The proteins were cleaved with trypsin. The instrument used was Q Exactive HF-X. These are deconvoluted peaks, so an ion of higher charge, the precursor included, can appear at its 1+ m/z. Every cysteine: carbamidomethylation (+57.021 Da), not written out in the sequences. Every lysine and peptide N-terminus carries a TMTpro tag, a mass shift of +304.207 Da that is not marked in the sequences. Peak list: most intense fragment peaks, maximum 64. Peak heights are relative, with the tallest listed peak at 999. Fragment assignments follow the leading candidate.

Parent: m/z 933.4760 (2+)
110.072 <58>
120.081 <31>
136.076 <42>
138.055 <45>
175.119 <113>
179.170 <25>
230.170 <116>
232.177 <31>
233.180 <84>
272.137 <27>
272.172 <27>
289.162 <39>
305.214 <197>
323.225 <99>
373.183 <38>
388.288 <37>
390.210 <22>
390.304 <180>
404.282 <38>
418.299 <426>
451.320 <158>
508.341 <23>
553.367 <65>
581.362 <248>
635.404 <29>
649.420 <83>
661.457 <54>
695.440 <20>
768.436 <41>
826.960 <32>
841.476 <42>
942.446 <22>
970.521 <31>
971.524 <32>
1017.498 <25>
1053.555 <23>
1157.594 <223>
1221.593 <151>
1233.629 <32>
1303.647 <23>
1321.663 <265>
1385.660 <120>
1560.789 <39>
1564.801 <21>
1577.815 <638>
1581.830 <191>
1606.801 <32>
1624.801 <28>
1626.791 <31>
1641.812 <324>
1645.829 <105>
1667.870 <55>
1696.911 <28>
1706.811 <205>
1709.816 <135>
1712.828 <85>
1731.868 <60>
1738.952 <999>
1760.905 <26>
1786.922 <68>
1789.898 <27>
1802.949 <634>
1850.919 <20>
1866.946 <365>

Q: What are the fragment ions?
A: y1 at 175.12, y2 at 289.16, y3 at 390.21, b1 at 418.30, b2 at 581.36, b4 at 841.48, b5 at 970.52, y2-NH3 at 272.14, y3-NH3 at 373.18, y10-CH4SO at 1221.59, b6-CH4SO at 1053.56, a1 at 390.30, a2 at 553.37, imm(Y) at 136.08, cleaved tag at 305.21, b5 iso1 at 971.52

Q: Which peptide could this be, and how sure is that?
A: IYPYEM[Oxidation]LM[Oxidation]VTNR (prob. 0.99)

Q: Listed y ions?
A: y1, y2 and y3.